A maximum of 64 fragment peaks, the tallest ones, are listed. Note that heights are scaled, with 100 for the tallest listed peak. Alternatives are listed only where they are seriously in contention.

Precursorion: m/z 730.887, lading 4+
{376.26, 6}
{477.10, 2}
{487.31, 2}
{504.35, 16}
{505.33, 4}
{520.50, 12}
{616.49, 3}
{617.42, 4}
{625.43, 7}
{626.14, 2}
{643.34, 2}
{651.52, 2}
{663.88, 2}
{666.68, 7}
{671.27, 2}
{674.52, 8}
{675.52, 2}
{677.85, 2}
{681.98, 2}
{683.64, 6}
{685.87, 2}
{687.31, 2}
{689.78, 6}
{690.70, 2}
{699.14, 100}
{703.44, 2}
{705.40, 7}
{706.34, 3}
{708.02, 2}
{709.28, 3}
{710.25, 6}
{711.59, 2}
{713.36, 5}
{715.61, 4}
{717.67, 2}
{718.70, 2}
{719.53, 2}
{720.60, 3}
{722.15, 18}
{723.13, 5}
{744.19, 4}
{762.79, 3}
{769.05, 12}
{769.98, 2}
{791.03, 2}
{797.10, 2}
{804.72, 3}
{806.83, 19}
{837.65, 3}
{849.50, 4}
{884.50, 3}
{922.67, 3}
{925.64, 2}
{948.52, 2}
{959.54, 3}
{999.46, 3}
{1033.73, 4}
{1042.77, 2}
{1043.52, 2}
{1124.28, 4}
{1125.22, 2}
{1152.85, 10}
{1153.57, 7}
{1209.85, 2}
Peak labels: 376.26 = y1 +K(tmt); 504.35 = y2 +Q; 617.42 = y3 +I; 674.52 = y4 +G; 837.65 = y5 +Y; 1153.57 = y8 +QTS; 708.02 = y10++ +TC(cam); 520.50 = b5++; 625.43 = b7++ +PI; 705.40 = b8++ +C(cam); 948.52 = b12++; 1152.85 = b16++; 699.14 = y10-H2O++; 505.33 = y2 M+1; 675.52 = y4 M+1
Sequence: (tmt)-AMSYK(tmt)PIC(cam)PTC(cam)QTSYGIQK(tmt)
How sure: 99%
Modifications: a TMT 6/10/11-plex tag on the N-terminus, a TMT 6/10/11-plex tag on K5, carbamidomethylation on C8, carbamidomethylation on C11 and a TMT 6/10/11-plex tag on K19
Calculated monoisotopic mass: 2919.5265 Da
Matched intensity: 51%
Bonds covered: 11 of 18
Protein: E3 ubiquitin-protein ligase DTX3L (DTX3L, Q8TDB6)
Species: Homo sapiens
Measured neutral mass: 2919.519 Da

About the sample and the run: Material from Homo sapiens was analysed. The protease used was trypsin. Note that the data were acquired on Orbitrap Fusion Lumos with CID fragmentation. The fragment scans are low resolution (about ±0.5 m/z).